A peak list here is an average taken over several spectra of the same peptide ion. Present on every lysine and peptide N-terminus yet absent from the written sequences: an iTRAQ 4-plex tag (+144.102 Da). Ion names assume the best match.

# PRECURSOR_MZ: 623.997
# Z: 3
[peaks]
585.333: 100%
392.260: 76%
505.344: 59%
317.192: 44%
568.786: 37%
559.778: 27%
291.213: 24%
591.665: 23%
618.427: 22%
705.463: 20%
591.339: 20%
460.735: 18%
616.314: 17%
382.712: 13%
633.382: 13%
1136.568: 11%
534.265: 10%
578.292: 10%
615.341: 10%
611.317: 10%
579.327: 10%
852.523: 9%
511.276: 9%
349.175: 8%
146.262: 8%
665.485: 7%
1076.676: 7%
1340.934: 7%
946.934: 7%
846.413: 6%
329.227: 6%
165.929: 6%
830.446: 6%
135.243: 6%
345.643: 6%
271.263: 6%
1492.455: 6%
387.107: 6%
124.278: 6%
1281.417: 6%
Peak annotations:
291.213  y1+
317.192  b3++
382.712  b4++
392.260  y2+
460.735  b6-H3PO4++
505.344  y3+
591.339  precursor-H3PO4+++
591.665  precursor-H3PO4+++ 13C
618.427  y4+
633.382  b3+
705.463  y5+
852.523  y6+
Shortlist:
1) KTDMSS(+79.97)FSLITK: 55%
2) KTDMS(+79.97)SFSLITK: 40%
The fragments leave the site open.

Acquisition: The sample originates from Plasmodium falciparum. Fragmented using HCD.